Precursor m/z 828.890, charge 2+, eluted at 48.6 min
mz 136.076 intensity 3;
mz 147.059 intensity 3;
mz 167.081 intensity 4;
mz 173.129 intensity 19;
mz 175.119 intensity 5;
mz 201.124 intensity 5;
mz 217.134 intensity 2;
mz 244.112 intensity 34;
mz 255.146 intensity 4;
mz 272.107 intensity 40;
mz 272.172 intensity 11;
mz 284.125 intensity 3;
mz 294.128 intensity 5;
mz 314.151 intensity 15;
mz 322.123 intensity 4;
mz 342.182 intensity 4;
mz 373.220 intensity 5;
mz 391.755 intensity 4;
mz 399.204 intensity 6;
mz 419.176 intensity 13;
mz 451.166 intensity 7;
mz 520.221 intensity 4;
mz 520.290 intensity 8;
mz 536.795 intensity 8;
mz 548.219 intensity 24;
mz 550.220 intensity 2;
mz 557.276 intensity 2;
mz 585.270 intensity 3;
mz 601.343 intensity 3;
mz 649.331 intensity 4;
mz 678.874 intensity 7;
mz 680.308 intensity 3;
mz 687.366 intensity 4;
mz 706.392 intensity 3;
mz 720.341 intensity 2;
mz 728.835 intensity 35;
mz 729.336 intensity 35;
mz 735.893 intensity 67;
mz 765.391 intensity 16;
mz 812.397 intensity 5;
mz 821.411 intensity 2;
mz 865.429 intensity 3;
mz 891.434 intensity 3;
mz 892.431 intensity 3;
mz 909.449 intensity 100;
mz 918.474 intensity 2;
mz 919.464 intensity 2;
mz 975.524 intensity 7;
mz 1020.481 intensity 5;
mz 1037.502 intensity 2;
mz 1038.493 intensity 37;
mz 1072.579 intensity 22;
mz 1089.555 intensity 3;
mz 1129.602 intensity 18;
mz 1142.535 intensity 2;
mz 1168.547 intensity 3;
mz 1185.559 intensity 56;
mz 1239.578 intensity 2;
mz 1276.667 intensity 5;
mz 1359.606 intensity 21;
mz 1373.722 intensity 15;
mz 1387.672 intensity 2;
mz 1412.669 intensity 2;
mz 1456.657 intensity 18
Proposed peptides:
1. SLPC(+71.04)FEPYEFTPR	90%
Formula: C77H109N17O22S
Monoisotopic mass: 1655.7654 Da
Explained intensity: 67%
Cleavages seen: 11 of 12
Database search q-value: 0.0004
Source protein: DNA-directed RNA polymerase I subunit RPA1 (POLR1A, O95602)
Location: 934-946
Protein's organism: Homo sapiens
Neutral mass: 1655.765 Da
Residues whose order the peaks leave open: S1-L2
Interpreted peaks: [(136.076, "imm Y"), (173.129, "a2"), (175.119, "y1"), (201.124, "b2"), (244.112, "int(PC(+71.04)-CO)"), (255.146, "y2-NH3"), (272.107, "int(PC(+71.04))"), (272.172, "y2"), (294.128, "int(C(+71.04)F-CO)"), (322.123, "int(C(+71.04)F)"), (373.220, "y3"), (419.176, "int(PC(+71.04)F)"), (451.166, "int(C(+71.04)FE)"), (520.290, "y4"), (548.219, "int(PC(+71.04)FE)"), (649.331, "y5"), (680.308, "y10^2"), (728.835, "y11^2"), (729.336, "y11^2 M+1"), (812.397, "y6"), (891.434, "y7-H2O"), (892.431, "y7-H2O M+1"), (909.449, "y7"), (1020.481, "y8-H2O"), (1038.493, "y8"), (1185.559, "y9"), (1359.606, "y10"), (1456.657, "y11")]

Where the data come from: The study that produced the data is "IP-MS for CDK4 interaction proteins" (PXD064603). The sample is from Homo sapiens. HEK-293T cells transfected with Flag-CDK4 or Flag empty vector for 48 h, NP-40 lysis, Flag M2-agarose immunoprecipitation, SDS-PAGE, in-gel digestion; Orbitrap Fusion Lumos LC-MS/MS. Conditions of this sample: strain: HEK-293T; material: cells; genotype: Flag empty vector; treatment: anti-Flag immunoprecipitation; time: 48 h after transfection; extract: Flag M2-agarose pull-down, SDS-PAGE. The digest was prepared with trypsin. Instrument and fragmentation method: Orbitrap Fusion Lumos, HCD.